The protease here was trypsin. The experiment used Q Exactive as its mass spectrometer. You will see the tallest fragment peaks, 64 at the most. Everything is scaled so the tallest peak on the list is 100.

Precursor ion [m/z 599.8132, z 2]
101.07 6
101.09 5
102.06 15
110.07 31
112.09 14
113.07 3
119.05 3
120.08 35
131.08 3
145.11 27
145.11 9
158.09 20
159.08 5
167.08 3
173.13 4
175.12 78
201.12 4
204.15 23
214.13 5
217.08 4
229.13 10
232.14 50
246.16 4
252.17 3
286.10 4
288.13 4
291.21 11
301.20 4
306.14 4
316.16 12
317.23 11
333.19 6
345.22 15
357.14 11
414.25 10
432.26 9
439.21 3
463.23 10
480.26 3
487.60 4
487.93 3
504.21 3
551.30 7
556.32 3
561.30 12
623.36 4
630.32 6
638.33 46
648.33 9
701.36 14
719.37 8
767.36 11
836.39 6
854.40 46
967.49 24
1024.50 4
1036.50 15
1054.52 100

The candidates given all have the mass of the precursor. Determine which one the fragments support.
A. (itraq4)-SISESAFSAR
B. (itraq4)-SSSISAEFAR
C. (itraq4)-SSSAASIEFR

A, namely (itraq4)-SISESAFSAR. b and y ions matched to peaks: 16 for A, 5 for B and 4 for C.

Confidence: 0.99
Matched peaks: 102.06 -> imm E, 112.09 -> imm R-NH3, 120.08 -> imm F, 131.08 -> internal SA-CO, 145.11 -> whole tag, 158.09 -> y1-NH3, 159.08 -> internal SA, 173.13 -> internal IS-CO, 175.12 -> y1, 201.12 -> internal IS, 204.15 -> a1, 217.08 -> internal SE, 229.13 -> y2-NH3, 232.14 -> b1, 246.16 -> y2, 288.13 -> internal SAF-H2O, 306.14 -> internal SAF, 316.16 -> y3-NH3, 317.23 -> a2, 333.19 -> y3, 345.22 -> b2, 414.25 -> b3-H2O, 432.26 -> b3, 463.23 -> y4-NH3, 480.26 -> y4, 551.30 -> y5, 561.30 -> b4, 630.32 -> b5-H2O, 638.33 -> y6, 648.33 -> b5, 701.36 -> b6-H2O, 719.37 -> b6, 767.36 -> y7, 836.39 -> y8-H2O, 854.40 -> y8, 967.49 -> y9, 1024.50 -> b9